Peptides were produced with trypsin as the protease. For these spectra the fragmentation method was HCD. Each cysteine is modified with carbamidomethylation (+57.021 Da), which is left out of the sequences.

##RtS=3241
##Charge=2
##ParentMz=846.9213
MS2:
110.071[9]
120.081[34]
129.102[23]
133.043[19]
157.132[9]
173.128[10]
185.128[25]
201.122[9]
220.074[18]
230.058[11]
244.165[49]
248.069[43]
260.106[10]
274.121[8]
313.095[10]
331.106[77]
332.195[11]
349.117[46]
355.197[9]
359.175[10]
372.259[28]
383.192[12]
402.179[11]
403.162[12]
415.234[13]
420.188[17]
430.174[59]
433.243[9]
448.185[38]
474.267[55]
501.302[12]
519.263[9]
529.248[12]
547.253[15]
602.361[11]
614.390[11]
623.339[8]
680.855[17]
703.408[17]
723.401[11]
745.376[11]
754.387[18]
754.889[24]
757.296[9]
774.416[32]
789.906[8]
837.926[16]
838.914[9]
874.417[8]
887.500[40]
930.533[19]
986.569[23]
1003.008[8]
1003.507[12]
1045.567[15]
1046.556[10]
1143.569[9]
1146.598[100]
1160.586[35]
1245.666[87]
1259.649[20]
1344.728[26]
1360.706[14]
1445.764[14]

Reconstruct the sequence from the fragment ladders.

The precursor's neutral mass is 1691.828 Da, given m/z 846.9213 and charge 2+.

The y ladder begins at 19.018 (water plus a proton) and is read from the C-terminus:
y2 244.165: +225.147 = a gap that may be K + P (this step gives no order)
y3 372.259: +128.094 = K
y4 501.302: +129.043 = E
y5 614.390: +113.088 = L/I
y6 774.416: +160.026 = C(+57.02)
y7 887.500: +113.084 = L/I
y8 986.569: +99.069 = V
y9 1146.598: +160.029 = C(+57.02)
y10 1245.666: +99.068 = V
y11 1344.728: +99.062 = V
MH+ minus the last y ion: 348.11 = a gap (residues unknown)

Reading the b ions from the N-terminus, with a proton (1.007) as the start:
b2 248.069: +247.062 = a gap that may be C(+57.02) + S (this step gives no order)
b3 349.117: +101.048 = T
b4 448.185: +99.068 = V
b5 547.253: +99.068 = V

Result: [247.062]TVVCVLCLEK[225.147], incomplete where a mass is shown. Mass does not tell L from I, so L stands for either.

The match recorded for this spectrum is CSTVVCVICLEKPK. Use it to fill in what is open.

247.062 Da is C[Carbamidomethyl]S, whose residues add up to 247.063.
225.147 Da is PK, whose residues add up to 225.148.
The peptide's calculated mass is 1691.841 Da.

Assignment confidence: probable
Annotation:
1146.598: y9
1245.666: y10
331.106: b3-H2O
430.174: b4-H2O
244.165: y2
349.117: b3
248.069: b2
887.500: y7
448.185: b4
774.416: y6
372.259: y3
1344.728: y11
986.569: y8
129.102: y1-H2O
133.043: a1
220.074: a2
420.188: a4
837.926: parent-H2O^2
547.253: b5
403.162: int CLE
501.302: y4
529.248: b5-H2O
614.390: y5
723.401: y12^2
230.058: b2-H2O
173.128: int TV-CO
260.106: int VC
359.175: int VVC
201.122: int TV
355.197: int EKP
274.121: int IC
623.339: y10^2